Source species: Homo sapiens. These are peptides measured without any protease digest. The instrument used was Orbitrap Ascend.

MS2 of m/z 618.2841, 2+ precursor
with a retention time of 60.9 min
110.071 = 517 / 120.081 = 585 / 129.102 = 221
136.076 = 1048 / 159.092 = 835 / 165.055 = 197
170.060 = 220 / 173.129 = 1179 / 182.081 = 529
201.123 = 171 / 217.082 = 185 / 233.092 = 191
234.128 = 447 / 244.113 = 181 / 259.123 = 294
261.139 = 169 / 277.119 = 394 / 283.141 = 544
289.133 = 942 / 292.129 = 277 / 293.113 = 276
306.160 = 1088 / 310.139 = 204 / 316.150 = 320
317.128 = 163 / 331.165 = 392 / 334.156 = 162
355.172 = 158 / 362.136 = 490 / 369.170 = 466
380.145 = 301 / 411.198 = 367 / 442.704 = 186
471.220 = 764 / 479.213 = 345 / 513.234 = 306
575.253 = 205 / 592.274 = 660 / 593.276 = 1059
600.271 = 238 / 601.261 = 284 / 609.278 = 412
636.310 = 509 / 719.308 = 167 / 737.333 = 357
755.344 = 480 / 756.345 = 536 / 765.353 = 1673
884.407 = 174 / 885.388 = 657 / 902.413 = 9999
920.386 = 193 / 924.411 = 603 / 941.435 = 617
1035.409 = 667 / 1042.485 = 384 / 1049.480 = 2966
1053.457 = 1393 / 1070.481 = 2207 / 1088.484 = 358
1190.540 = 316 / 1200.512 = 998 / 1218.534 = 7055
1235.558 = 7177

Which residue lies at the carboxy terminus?
It is phenylalanine (F).

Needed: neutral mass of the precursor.
(m/z − 1.00728) × 2 = 1234.554 Da.

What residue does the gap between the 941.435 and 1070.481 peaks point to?
It works out to 129.046, which fits glutamate (E) (residue mass 129.043).

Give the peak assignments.
902.41 is y(7), 1235.56 is prec, 1049.48 is y(8), 1070.48 is b(8), 765.35 is y(6), 1053.46 is b(8)-NH3, 306.16 is a(2), 159.09 is immonium W, 885.39 is y(7)-NH3, 941.44 is b(7), 924.41 is b(7)-NH3, 120.08 is immonium F, 110.07 is immonium H, 636.31 is y(5), 609.28 is prec-H2O++, 277.12 is y(2)-H2O, 1042.49 is a(8), 442.70 is y(7)-H2O++, 884.41 is y(7)-H2O, 334.16 is b(2)

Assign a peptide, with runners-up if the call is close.
WFHERGQEF - confident

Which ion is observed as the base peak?
Identity of m/z 902.413: y(7) - the last 7 residues (HERGQEF), charge 1+.